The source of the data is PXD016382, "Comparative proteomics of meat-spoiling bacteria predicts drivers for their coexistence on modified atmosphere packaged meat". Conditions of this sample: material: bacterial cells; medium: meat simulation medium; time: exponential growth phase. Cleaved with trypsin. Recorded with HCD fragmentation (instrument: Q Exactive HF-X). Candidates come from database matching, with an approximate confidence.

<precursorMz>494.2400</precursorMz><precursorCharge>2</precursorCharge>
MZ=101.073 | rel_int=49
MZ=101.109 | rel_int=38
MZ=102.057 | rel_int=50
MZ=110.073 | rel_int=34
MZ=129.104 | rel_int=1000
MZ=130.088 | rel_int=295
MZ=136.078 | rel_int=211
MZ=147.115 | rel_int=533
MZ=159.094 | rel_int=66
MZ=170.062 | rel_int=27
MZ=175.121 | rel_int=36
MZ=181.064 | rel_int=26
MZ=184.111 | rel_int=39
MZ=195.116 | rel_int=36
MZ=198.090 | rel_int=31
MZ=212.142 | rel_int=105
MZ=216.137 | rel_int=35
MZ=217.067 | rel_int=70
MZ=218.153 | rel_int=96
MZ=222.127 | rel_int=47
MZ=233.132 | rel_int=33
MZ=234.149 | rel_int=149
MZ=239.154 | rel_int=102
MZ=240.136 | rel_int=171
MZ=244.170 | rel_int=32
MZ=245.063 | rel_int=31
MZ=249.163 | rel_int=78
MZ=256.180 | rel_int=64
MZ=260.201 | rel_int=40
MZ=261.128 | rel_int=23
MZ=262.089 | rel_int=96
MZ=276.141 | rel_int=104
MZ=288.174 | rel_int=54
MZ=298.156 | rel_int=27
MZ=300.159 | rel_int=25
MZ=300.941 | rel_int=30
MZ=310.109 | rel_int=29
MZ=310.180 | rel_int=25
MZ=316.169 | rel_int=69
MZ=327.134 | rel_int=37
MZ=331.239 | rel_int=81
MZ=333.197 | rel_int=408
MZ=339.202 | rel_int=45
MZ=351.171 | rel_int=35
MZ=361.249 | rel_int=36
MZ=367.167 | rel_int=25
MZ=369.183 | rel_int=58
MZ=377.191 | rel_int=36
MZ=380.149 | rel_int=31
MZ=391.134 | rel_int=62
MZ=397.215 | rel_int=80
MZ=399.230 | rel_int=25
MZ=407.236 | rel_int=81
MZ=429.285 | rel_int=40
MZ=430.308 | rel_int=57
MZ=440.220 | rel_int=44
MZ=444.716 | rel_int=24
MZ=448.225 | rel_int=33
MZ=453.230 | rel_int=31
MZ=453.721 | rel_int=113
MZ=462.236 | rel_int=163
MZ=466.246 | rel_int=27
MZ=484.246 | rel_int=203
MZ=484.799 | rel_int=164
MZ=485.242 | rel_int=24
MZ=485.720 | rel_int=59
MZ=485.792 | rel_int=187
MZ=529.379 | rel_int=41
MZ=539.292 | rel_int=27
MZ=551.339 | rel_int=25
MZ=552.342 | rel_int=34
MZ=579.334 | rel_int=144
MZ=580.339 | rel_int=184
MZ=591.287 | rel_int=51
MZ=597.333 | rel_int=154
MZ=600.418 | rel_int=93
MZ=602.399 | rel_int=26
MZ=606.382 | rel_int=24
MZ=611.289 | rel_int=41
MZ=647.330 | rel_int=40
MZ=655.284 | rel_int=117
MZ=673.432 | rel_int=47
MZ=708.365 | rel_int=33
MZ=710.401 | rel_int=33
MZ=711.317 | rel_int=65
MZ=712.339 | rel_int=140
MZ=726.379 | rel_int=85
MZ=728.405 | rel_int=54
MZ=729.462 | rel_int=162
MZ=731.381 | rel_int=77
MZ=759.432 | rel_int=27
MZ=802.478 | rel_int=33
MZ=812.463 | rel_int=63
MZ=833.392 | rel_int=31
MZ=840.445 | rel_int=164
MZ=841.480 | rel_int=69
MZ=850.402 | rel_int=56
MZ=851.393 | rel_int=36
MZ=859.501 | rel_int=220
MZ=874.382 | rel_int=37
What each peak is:
y1	147.115
y2	333.197
y3	448.225
y4	611.289
y5	712.339
b2	276.141
b3	377.191
b5	655.284
y1-H2O	129.104
y1-NH3	130.088
y2-NH3	316.169
b2-CH4SO	212.142
b5-CH4SO	591.287
int(TYD)	380.149
Imm-K	101.109
Imm-Y	136.078
Imm-W	159.094
Possible peptides:
  M[Oxidation]KTYDWK 0.99
PTMs: oxidation on M1 | Monoisotopic mass: 986.4532 Da | Mass error: +12.4 ppm | Explained intensity: 38% | Cleavages seen: 5 of 6 | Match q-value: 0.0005 | From protein: 1,4-dihydroxy-2-naphthoyl-CoA synthase (menB, A0A1D2LP08) | Organism: Brochothrix thermosphacta
Probably mixed in: M[Oxidation]NELSYSK (2+, m/z 494.23): y2 234.149, b2 262.089, b3 391.134, y3 397.215, y4 484.246, y5 597.333, y6 726.379